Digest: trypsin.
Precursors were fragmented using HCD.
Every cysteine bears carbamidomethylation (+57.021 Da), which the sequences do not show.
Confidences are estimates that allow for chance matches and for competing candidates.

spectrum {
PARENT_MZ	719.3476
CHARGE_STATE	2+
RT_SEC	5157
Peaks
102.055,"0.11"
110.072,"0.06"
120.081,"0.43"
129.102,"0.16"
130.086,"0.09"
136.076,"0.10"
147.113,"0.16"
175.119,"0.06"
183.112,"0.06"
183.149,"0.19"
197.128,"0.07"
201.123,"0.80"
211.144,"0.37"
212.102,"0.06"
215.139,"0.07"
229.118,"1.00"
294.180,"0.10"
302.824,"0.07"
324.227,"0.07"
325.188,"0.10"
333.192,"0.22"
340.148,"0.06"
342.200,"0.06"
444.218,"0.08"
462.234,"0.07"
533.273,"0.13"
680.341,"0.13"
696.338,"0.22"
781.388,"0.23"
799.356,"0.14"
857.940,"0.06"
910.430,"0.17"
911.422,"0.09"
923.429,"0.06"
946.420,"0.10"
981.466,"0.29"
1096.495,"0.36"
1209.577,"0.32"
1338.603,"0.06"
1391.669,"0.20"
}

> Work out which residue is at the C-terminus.
K, lysine.

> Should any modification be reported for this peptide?
No, none to report.

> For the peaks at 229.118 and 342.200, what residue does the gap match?
Taking the difference yields 113.082, in agreement with leucine or isoleucine (L/I), residue mass 113.084.

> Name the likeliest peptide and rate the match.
{"VELDAETFAEWK": "99%"}

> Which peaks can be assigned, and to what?
102.06 immonium E | 120.08 immonium F | 129.10 y1-H2O | 130.09 y1-NH3 | 147.11 y1 | 201.12 a2 | 229.12 b2 | 333.19 y2 | 342.20 b3 | 462.23 y3 | 533.27 y4 | 680.34 y5 | 781.39 y6 | 910.43 y7 | 981.47 y8 | 1096.50 y9 | 1209.58 y10
Further peaks fit a co-eluting peptide: DSENKGPAFVNPLIPENKEEEELFK, 4+, precursor 719.11. Ions: 294.18 y2 | 799.36 b8 | 923.43 y7 | 946.42 b9 | 1391.67 y11